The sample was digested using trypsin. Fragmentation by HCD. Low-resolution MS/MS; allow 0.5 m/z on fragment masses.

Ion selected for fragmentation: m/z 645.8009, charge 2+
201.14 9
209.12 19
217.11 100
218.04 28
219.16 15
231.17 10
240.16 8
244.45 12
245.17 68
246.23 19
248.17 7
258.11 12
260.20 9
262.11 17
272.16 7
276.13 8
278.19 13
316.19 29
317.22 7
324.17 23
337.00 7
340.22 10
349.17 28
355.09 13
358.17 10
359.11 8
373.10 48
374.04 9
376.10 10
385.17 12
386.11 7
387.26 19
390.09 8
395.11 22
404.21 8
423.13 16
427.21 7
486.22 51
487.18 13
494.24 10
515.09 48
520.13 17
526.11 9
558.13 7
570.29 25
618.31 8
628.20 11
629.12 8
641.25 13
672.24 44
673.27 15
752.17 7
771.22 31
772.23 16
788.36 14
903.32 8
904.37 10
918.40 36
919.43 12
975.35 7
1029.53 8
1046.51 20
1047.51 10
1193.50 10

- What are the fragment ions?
  a2	217.11
b2	245.17
y2-H2O	260.20
y2	278.19
y3	349.17
b3-H2O	355.09
b3	373.10
b3 isotope	374.04
y4	486.22
y4 isotope	487.18
b4	520.13
y5	672.24
y5 isotope	673.27
y6	771.22
y6 isotope	772.23
b6-NH3	788.36
y7	918.40
y7 isotope	919.43
y8	1046.51
y8 isotope	1047.51

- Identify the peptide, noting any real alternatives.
  1) DEQFVWHAMK (prob. 0.99)

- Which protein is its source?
  Uncharacterized aminotransferase YhxA (yhxA, P33189), residues 19 to 28.

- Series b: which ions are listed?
  b2, b3 and b4.

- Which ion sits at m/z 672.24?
  The ion at m/z 672.24 is y5, corresponding to the last 5 residues (WHAMK), charge 1+.

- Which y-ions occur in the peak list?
  y2, y3, y4, y5, y6, y7 and y8.